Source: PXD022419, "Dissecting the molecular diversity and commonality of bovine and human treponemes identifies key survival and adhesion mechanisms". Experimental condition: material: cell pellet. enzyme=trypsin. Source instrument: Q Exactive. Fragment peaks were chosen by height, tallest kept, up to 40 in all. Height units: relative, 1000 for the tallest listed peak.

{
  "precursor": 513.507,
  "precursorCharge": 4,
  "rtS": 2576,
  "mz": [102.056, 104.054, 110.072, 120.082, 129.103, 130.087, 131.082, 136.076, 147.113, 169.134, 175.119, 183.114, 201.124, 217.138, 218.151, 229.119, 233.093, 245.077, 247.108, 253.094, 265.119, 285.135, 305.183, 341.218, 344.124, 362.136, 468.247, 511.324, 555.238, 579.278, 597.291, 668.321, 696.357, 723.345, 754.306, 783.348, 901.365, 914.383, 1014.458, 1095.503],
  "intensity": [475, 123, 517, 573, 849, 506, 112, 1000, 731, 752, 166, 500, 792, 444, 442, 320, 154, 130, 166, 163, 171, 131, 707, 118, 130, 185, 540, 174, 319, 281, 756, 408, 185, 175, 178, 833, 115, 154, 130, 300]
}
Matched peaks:
  136.076 imm Y
  129.103 y1-H2O
  201.124 a2
  597.291 y5
  147.113 y1
  305.183 y3
  120.082 imm F
  468.247 y4
  110.072 imm H
  130.087 y1-NH3
  102.056 a1
  218.151 y2
  229.119 b2
  579.278 y5-H2O
  696.357 y6
  723.345 b6-H2O
  253.094 int HD
  285.135 int FH
  245.077 int ED
Candidate peptides:
1. EVIFHDKEDELVEYSAK | 0.90
Modified residues: none
Chemical formula: C92H139N21O32
Calculated monoisotopic mass: 2049.9895 Da
Intensity explained: 62%
Residues whose order the peaks leave open: E1-V2, I3-L11
Looks chimeric with: LMDIGC(+57.02)YR [z=2] - y1 175.119, y4 555.238, y5 668.321, y6 783.348, y7 914.383